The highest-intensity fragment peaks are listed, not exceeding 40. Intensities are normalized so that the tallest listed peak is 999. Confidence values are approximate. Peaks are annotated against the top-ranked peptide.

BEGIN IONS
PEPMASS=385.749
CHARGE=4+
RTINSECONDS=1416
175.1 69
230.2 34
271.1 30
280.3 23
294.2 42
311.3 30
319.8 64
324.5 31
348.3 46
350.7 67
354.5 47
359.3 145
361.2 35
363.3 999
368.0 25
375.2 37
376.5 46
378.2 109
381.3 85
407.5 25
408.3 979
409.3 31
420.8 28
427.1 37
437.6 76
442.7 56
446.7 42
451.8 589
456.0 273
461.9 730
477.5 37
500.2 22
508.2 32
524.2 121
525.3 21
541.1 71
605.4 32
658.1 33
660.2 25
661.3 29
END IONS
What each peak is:
mz,ion
175.1,y1
319.8,y5++
363.3,y6++
381.3,precursor-H2O++++
408.3,b3++
420.8,y7++
451.8,b4++
456.0,b8+++
477.5,y8++
524.2,y4-NH3
525.3,y4-NH3 iso1
605.4,b7++
Top hit: (+229.16)-K(+229.16)IDSPPIRR
Posterior probability: 99%
PTMs: a TMT 6/10/11-plex tag on the N-terminus and a TMT 6/10/11-plex tag on K1
Molecular formula: C63[13C]8H124N18[15N]2O17
Share of listed intensity explained: 63%
Protein: SLIT-ROBO Rho GTPase-activating protein 1 (Srgap1, Q91Z69)
Species: Mus musculus
Order not shown by the fragments: P5-I7

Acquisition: The material is from Mus musculus. Digestion of the proteins employed trypsin. Note that fragmentation was by CID. The fragment scans are low resolution (about ±0.5 m/z).